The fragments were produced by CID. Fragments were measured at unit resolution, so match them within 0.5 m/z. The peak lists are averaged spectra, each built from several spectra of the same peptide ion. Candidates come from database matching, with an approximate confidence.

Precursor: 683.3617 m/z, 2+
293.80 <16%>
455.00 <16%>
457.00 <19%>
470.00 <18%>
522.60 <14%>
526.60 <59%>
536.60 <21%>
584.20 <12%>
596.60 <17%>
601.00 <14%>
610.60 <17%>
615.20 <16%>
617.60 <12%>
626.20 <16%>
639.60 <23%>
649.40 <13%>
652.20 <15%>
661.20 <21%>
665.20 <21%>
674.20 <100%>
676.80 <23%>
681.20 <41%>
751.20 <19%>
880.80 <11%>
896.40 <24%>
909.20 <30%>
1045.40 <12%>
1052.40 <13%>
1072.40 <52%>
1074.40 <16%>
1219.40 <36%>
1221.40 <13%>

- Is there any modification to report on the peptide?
  No modifications to list.

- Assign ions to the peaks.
  293.80 y2; 457.00 y3; 470.00 b4; 526.60 y9^2; 536.60 b10^2; 584.20 y10^2; 615.20 y5; 652.20 a6; 674.20 parent-H2O^2; 751.20 b7; 896.40 y8; 909.20 b9; 1052.40 y9; 1072.40 b10; 1219.40 b11

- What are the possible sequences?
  {"PTDRPLASAYFK": "99%"}

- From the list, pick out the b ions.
  b4, b7, b9, b10 and b11.

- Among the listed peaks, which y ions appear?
  y2, y3, y5, y8, y9 and y10.